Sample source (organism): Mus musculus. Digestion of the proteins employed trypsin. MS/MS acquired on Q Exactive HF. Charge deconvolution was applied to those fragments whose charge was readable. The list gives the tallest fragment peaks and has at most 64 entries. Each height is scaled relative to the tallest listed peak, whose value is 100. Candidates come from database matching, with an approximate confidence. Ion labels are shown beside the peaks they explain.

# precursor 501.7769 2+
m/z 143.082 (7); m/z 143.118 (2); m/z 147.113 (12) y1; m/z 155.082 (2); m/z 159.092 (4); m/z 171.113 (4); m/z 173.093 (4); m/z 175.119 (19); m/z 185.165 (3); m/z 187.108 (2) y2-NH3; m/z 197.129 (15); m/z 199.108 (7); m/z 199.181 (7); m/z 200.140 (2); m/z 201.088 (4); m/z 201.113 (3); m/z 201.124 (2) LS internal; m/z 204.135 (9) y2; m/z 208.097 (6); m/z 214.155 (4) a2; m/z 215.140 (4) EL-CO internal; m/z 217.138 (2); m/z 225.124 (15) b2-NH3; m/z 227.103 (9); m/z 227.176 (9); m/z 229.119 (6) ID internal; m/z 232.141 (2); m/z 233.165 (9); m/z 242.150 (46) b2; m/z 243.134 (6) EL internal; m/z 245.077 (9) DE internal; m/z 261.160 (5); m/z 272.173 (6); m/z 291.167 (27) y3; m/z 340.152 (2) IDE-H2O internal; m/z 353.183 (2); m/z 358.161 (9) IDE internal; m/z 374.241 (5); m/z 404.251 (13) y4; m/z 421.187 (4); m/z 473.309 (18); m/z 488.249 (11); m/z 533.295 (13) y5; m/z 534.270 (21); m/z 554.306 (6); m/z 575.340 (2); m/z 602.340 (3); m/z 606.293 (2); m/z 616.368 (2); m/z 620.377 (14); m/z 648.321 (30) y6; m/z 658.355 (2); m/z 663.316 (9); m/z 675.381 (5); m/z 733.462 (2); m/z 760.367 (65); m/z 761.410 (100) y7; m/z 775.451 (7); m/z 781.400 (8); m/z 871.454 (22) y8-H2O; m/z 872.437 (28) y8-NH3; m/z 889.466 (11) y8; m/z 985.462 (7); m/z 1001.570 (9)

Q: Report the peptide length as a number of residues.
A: Residue count: 9.

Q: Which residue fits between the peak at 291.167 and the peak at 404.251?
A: The match is leucine or isoleucine (L/I): gap 113.084, residue mass 113.084.

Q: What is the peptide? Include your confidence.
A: LQIDELSGK (0.99)

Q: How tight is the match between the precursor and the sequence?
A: The calculated m/z comes out at 501.7769, for an error of -0.1 ppm.